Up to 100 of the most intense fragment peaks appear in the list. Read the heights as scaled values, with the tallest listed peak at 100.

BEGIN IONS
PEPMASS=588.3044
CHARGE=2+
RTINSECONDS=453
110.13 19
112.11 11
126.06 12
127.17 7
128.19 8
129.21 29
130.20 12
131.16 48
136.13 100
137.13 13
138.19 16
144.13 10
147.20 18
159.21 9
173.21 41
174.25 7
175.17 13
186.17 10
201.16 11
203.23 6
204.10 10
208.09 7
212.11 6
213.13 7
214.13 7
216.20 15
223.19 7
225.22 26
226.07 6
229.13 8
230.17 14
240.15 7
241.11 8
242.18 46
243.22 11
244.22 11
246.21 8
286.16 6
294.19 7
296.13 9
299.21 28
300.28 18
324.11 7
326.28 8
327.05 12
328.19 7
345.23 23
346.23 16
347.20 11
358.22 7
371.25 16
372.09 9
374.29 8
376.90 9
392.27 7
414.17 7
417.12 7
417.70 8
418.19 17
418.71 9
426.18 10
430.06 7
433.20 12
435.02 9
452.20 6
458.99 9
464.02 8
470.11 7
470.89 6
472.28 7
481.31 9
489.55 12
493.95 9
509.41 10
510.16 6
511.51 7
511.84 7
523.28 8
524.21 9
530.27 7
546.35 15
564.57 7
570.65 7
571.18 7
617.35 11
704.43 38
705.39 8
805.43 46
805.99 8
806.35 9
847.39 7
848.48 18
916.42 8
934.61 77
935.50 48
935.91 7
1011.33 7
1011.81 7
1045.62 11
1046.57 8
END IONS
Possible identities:
  LQETSAQATAR, probability 99%
Modified residues: none
Monoisotopic mass: 1174.5942 Da
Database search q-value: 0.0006
Protein match: Homeobox protein cut-like (LOC551460, A0A7M7MH91)
Location: 143-153
Taxon: Apis mellifera
Stretches of unproven order: L1-Q2
Peak identities:
ion	m/z
y9	934.61
y9 isotope	935.50
y8	805.43
b2	242.18
y7	704.43
b2-NH3	225.22
y4	418.19
b3	371.25
y5	546.35
y1	175.17
y3	347.20
y6	617.35
y2-NH3	229.13
y2	246.21
y7 isotope	705.39
b4	472.28
a2	214.13

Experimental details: Derived from Apis mellifera. The sample: material: hemocytes; extract: cell-surface tryptic shaving peptides. Protease for the digest: trypsin. Acquisition details: instrument Orbitrap Exploris 240, fragmentation HCD. MS2 resolution: low (0.5 m/z tolerance).